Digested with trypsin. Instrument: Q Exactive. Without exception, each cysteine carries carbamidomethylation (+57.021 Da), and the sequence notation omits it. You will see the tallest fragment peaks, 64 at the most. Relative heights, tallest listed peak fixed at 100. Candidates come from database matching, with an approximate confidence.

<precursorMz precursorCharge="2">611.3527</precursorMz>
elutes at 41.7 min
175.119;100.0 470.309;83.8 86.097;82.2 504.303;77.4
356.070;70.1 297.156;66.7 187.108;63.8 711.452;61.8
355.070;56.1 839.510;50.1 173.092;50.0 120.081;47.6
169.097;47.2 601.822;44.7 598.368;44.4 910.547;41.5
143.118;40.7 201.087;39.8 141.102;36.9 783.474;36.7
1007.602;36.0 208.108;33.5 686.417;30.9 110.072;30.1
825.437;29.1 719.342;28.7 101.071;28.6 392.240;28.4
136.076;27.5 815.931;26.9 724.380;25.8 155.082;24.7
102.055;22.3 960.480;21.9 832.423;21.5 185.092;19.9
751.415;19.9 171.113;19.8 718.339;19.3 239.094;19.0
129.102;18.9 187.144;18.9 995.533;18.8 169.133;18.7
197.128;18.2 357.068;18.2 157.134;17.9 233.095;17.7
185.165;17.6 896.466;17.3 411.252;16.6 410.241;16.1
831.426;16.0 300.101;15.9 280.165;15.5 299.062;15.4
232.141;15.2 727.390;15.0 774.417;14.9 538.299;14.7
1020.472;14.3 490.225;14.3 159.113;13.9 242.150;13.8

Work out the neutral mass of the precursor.
Using (m/z − 1.00728) × 2, the mass is 1220.691 Da.

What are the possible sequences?
DVPAQLQPVVR
Confidence: very high, 99%
Alternatives: nothing close

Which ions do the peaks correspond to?
175.119: y1; 470.309: y4; 86.097: imm L/I; 504.303: y9^2; 297.156: internal PAQ; 187.108: a2; 711.452: y6; 839.510: y7; 598.368: y5; 910.547: y8; 1007.602: y9; 101.071: imm Q; 832.423: b8-NH3; 410.241: internal PAQL; 538.299: internal PAQLQ